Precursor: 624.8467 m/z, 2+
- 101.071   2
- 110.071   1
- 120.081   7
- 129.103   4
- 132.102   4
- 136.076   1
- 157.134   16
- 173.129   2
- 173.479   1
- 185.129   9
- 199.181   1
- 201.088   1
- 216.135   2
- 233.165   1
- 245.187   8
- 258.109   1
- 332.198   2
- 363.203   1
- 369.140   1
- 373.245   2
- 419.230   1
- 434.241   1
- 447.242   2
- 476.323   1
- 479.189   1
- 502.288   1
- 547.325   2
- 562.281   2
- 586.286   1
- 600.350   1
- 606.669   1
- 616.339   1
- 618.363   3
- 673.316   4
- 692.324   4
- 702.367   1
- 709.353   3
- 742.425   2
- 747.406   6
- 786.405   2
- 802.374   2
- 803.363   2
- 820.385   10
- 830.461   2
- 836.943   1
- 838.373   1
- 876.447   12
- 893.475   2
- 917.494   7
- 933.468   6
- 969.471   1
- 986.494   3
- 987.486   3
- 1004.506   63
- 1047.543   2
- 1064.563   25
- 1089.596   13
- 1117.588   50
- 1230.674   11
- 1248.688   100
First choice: ALFSKAEEQLL (secure)
Mods: none
Calculated monoisotopic mass: 1247.6762 Da
Precursor mass error: +2.2 ppm
Bond coverage: 9 of 10
Source protein: Microspherule protein 1 (MCRS1, Q96EZ8)
Organism: Homo sapiens
Measured neutral mass: 1247.679 Da
Order not fixed by the main ion series: A1-L2
Matched peaks: 132.102: y1, 245.187: y2, 373.245: y3, 502.288: y4, 702.367: y6, 830.461: y7, 917.494: y8, 1064.563: y9, 185.129: b2, 332.198: b3, 419.230: b4, 547.325: b5, 618.363: b6, 747.406: b7, 876.447: b8, 1004.506: b9, 1117.588: b10, 1047.543: y9-17, 600.350: b6-18, 986.494: b9-18, 987.486: b9-17, 157.134: a2, 1089.596: a10, 616.339: parent-17^2, 1248.688: parent, 201.088: internal AE, 216.135: internal SK, 258.109: internal EQ, 363.203: internal FSK, 434.241: internal FSKA, 101.071: Q immonium, 120.081: F immonium

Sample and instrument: The sample derives from Homo sapiens. Sample details: run type: fraction series; strain: SK-N-MC expressing HLA-A*02:01; material: cells; health: Ewing sarcoma; treatment: untreated; extract: HLA class I peptides (bb7.2 immunoprecipitation); fraction: 8. Note that the peptides were measured with no protease digestion. Instrument: Orbitrap Fusion.